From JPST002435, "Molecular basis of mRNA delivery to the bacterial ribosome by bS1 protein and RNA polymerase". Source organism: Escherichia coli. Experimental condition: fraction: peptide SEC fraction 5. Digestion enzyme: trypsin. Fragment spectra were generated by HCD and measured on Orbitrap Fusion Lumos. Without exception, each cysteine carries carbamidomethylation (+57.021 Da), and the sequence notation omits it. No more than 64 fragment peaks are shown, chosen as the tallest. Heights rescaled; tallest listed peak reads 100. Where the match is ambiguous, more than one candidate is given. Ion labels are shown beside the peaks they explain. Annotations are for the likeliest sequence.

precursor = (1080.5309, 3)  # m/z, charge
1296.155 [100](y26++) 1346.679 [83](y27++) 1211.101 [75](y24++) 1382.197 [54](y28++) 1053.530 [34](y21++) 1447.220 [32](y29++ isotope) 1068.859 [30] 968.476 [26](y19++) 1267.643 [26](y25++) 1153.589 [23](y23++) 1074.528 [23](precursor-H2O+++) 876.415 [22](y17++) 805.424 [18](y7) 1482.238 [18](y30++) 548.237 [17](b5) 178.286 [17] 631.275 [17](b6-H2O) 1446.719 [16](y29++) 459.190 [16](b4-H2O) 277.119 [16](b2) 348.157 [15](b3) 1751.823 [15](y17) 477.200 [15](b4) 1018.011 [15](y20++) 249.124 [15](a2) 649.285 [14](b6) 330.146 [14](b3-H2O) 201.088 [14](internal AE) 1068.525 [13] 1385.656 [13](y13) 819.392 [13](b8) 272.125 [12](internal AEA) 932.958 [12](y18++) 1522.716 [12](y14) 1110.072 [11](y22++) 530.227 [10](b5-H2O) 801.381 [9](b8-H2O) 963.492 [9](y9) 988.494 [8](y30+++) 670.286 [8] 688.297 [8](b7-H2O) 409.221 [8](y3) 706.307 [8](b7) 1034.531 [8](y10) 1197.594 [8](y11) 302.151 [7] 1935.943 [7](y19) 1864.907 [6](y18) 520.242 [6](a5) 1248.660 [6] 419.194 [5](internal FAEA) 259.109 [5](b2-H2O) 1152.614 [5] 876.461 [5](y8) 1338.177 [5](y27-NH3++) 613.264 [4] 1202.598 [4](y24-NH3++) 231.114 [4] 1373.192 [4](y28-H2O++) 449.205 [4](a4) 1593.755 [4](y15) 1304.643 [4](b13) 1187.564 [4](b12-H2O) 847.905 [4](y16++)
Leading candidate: EFAEATGIDSLAVAIGTAHGMYASAPALDFSR - almost certain, 99%
Mass error: +3.2 ppm | Intensity explained: 91% | Bond coverage: 24 of 31 | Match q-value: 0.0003 | Organism: Escherichia coli | Measured neutral mass: 3238.571 Da